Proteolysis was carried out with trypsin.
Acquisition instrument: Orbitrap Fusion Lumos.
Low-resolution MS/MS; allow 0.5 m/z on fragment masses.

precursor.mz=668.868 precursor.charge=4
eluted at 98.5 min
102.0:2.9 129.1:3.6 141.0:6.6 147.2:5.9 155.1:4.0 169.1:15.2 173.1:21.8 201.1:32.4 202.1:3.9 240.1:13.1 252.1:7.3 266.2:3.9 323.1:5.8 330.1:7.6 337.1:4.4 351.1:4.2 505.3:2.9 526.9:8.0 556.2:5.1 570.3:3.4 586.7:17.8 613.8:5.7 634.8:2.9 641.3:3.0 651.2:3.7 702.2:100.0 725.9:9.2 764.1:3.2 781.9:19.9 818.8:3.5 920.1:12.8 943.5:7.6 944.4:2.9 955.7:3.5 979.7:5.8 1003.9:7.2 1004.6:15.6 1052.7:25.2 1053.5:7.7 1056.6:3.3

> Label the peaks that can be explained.
702.2 y19+++, 201.1 b2+, 1052.7 y19++, 173.1 a2+, 781.9 y22+++, 1004.6 y18++, 920.1 y16++, 725.9 y20+++, 943.5 y8+, 330.1 b3+, 147.2 y1+, 613.8 y16+++, 129.1 y1-H2O+, 955.7 y17++, 1056.6 y9+, 764.1 y13++, 944.4 y8+ isotope

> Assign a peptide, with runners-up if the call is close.
AEEPAAPPAPSKEEVLLGEIRDLLK
Probability: 99%

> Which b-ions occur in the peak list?
b2 and b3.

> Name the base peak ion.
The ion at m/z 702.2 is y19+++, corresponding to the last 19 residues (PPAPSKEEVLLGEIRDLLK), charge 3+.

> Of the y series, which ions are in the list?
y1, y8, y9, y13, y16, y17, y18, y19, y20 and y22.